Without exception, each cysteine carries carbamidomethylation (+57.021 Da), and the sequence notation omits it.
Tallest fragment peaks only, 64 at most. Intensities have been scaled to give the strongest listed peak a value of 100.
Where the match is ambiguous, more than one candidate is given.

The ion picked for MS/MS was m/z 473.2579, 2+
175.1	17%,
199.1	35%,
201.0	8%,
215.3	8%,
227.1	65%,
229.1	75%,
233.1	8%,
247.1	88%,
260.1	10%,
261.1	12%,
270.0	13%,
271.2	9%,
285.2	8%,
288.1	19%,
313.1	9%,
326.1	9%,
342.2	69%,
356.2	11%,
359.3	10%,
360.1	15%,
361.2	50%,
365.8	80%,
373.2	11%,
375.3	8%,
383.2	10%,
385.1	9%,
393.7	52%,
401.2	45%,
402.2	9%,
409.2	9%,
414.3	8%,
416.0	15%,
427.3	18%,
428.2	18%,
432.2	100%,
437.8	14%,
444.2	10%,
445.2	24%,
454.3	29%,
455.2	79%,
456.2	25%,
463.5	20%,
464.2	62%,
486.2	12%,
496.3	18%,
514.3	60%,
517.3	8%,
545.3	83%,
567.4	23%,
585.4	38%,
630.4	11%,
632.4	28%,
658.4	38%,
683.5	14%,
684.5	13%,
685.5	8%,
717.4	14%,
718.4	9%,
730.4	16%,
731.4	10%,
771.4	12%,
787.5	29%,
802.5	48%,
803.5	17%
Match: ASELLAWR
Chance of being right: 99%
Monoisotopic mass: 944.5080 Da | Share of listed intensity explained: 38% | Backbone bonds with an ion: 7 of 7 | Protein match: WD domain G-beta repeat/PBS lyase HEAT-like repeat protein (MXAN_0142, Q1DFZ8) | Protein positions: 1444-1451 | Taxon: Myxococcus xanthus | Stretches of unproven order: none
Fragment assignments: 175.1 -> y1, 361.2 -> y2, 432.2 -> y3, 545.3 -> y4, 658.4 -> y5, 787.5 -> y6, 437.8 -> y7(2+), 288.1 -> b3, 401.2 -> b4, 514.3 -> b5, 585.4 -> b6, 771.4 -> b7, 414.3 -> y3-H2O, 270.0 -> b3-H2O, 383.2 -> b4-H2O, 496.3 -> b5-H2O, 567.4 -> b6-H2O, 260.1 -> a3, 464.2 -> precursor-H2O(2+), 402.2 -> b4 13C

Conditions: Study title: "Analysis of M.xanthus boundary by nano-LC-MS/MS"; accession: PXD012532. Sample source (organism): Myxococcus xanthus DK 1622. The sample: strain: DK1622; material: colony cells from interaction zone; medium: CTT agar (1.5%); pairing: wild type with wild type (non-boundary); genotype: wild type. Proteolytic enzyme: trypsin. For these measurements the instrument was LTQ Orbitrap Velos and fragmentation was done by CID. MS2 resolution: low (0.5 m/z tolerance).